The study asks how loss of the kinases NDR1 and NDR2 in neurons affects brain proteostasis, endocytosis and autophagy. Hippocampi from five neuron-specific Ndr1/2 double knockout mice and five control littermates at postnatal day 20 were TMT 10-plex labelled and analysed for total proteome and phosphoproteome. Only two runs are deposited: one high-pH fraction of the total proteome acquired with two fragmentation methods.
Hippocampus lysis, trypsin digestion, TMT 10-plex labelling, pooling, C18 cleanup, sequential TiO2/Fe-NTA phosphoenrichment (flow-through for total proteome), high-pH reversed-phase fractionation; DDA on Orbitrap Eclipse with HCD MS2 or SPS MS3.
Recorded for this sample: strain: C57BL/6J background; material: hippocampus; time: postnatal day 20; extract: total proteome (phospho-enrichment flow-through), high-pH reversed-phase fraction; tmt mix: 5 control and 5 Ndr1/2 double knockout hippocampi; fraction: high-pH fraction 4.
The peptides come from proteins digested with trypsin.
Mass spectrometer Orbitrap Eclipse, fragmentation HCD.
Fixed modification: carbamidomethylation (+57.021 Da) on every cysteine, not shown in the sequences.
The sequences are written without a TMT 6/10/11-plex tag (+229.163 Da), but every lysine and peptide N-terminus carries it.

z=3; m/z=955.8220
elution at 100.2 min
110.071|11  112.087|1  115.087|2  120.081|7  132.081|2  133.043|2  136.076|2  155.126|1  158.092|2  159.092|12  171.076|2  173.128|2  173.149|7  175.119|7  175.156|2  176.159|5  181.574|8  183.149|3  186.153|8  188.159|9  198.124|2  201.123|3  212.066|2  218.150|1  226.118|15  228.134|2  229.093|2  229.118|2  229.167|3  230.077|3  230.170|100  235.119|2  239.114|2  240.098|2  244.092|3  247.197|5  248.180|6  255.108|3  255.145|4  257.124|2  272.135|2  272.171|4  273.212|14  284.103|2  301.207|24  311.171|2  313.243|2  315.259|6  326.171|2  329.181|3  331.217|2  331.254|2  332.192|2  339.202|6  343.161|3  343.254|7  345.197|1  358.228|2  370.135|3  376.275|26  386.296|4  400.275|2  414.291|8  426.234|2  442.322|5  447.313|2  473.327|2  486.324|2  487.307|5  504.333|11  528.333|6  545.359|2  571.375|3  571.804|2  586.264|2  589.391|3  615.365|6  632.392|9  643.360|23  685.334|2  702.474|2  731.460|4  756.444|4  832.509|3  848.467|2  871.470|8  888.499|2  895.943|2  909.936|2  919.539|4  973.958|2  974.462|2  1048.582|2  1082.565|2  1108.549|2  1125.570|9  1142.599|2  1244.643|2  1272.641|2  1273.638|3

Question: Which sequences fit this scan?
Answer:
* AINDLDRDFWNNNESTVQQK (confidence 99%)

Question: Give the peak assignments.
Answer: 376.275 = y1, 504.333 = y2, 632.392 = y3, 731.460 = y4, 832.509 = y5, 919.539 = y6, 1048.582 = y7, 301.207 = b1, 414.291 = b2, 528.333 = b3, 643.360 = b4, 756.444 = b5, 871.470 = b6, 1142.599 = b8, 571.804 = b8++, 973.958 = b14++, 486.324 = y2-H2O, 487.307 = y2-NH3, 615.365 = y3-NH3, 1125.570 = b8-NH3, 1272.641 = b9-NH3, 273.212 = a1, 386.296 = a2, 311.171 = internal TVQ-H2O, 329.181 = internal TVQ, 343.161 = internal IND, 112.087 = immonium R-NH3, 120.081 = immonium F, 159.092 = immonium W, 230.170 = cleaved tag, 974.462 = b14++ iso1, 1273.638 = b9-NH3 iso1

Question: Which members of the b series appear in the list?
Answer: b1, b2, b3, b4, b5, b6, b8 and b14.

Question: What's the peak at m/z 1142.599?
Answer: The identity of the m/z 1142.599 peak is b8: the first 8 residues (AINDLDRD), charge 1+.

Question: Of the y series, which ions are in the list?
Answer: y1, y2, y3, y4, y5, y6 and y7.

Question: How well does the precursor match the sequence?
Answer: Since the calculated m/z is 955.8226, the error works out to -0.6 ppm.